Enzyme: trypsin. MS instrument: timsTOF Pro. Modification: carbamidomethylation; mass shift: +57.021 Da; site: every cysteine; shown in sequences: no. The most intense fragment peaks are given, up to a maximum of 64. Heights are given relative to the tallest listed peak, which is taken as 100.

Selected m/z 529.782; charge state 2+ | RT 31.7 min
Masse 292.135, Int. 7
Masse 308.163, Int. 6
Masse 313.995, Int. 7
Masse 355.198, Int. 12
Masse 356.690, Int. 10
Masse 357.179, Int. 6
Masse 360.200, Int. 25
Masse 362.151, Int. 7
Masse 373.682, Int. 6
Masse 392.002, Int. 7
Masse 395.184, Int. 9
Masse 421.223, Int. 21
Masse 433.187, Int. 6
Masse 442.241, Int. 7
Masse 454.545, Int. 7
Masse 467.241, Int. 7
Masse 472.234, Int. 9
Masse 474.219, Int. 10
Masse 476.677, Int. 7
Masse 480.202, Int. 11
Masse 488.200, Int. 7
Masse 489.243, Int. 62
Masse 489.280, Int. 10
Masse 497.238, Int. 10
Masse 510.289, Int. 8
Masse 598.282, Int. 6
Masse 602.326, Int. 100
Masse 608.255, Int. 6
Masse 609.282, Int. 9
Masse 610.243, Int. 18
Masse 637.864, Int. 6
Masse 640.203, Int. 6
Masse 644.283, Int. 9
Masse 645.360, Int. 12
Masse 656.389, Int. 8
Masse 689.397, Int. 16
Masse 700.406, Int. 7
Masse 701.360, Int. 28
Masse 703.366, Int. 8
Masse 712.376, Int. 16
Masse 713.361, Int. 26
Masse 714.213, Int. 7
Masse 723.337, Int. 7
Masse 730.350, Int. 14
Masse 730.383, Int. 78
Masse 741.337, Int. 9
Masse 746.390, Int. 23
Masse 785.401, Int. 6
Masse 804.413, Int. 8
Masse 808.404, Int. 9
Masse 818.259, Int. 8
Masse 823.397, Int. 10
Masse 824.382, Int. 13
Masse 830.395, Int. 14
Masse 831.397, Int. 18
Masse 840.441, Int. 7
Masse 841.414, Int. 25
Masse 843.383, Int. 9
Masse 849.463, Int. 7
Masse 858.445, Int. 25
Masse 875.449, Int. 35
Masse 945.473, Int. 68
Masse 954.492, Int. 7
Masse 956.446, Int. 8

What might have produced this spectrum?
ISQQIENAR
Conf.: 0.99

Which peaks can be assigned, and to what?
602.33  y5
730.38  y6
945.47  y8
489.24  y4
713.36  y6-17
841.41  y7-17
858.45  y7
360.20  y3
712.38  y6-18
356.69  y6-18^2
840.44  y7-18
357.18  y6-17^2

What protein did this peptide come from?
Calcium permeable stress-gated cation channel 1 (SPAC2G11.09, Q09809), residues 369 to 377.

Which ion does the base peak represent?
The annotation at m/z 602.326 is y5, which stands for the last 5 residues (IENAR), charge 1+.

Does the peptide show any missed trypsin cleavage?
Missed sites: 0.

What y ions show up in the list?
y3, y4, y5, y6, y7 and y8.